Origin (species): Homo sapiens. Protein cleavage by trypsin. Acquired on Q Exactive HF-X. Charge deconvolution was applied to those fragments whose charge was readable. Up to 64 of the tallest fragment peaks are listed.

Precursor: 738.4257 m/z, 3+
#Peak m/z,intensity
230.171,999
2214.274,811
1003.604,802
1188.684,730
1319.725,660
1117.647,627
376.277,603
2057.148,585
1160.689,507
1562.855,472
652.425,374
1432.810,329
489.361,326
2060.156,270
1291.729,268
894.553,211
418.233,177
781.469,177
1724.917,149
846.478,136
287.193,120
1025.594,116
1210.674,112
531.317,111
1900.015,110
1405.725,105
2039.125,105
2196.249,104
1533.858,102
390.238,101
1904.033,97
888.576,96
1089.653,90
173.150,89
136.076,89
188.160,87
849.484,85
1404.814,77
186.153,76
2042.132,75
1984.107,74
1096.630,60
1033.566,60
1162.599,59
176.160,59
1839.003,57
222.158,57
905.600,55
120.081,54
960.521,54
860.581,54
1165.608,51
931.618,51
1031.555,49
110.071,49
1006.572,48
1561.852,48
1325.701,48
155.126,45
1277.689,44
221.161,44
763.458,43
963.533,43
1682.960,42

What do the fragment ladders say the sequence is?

The precursor sits at m/z 738.4257 with charge 3+, so the neutral mass is 2212.255 Da.

Take water plus a proton (19.018) as the start and read the y series from the C-terminus:
y1 376.277: +357.259 = K(+229.16)
y2 489.361: +113.084 = L/I
y3 652.425: +163.064 = Y
y4 781.469: +129.044 = E
y5 894.553: +113.084 = L/I
y6 1025.594: +131.041 = M
y7 1096.630: +71.036 = A
y8 1210.674: +114.044 = N
y9 1325.701: +115.027 = D
y10 1682.960: +357.259 = K(+229.16)
Final y -> MH+: 530.30 = unidentified residues

b ions read from the N-terminal end; the starting point is a proton (1.007):
b1 287.193: +286.186 = G with the terminal +229.16
b2 418.233: +131.040 = M
b3 531.317: +113.084 = L/I
b4 888.576: +357.259 = K(+229.16)
b5 1003.604: +115.028 = D
b6 1117.647: +114.043 = N
b7 1188.684: +71.037 = A
b8 1319.725: +131.041 = M
b9 1432.810: +113.085 = L/I
b10 1561.852: +129.042 = E
b11 1724.917: +163.065 = Y
The whole peptide (MH+ - H2O) lies 470.33 above the last b ion, matching a gap that may be K(+229.16) + L/I (this step gives no order)

Calculated mass 2212.257 Da; matched peptide (tmt)-GMLK(tmt)DNAMLEYLK(tmt). These steps cannot tell L from I.

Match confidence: very strong
Annotated peaks: 376.277 is y1+ +K(tmt); 489.361 is y2+ +L; 652.425 is y3+ +Y; 781.469 is y4+ +E; 894.553 is y5+ +L; 1025.594 is y6+ +M; 1096.630 is y7+ +A; 1210.674 is y8+ +N; 1325.701 is y9+ +D; 1682.960 is y10+ +K(tmt); 287.193 is b1+ +(tmt)-G; 418.233 is b2+ +M; 531.317 is b3+ +L; 888.576 is b4+ +K(tmt); 1003.604 is b5+ +D; 1117.647 is b6+ +N; 1188.684 is b7+ +A; 1319.725 is b8+ +M; 1432.810 is b9+ +L; 1561.852 is b10+ +E; 1724.917 is b11+ +Y; 763.458 is y4-H2O+; 390.238 is a2+; 860.581 is a4+; 1089.653 is a6+; 1160.689 is a7+; 1291.729 is a8+; 1404.814 is a9+; 1533.858 is a10+; 136.076 is immonium Y; 230.171 is tag ion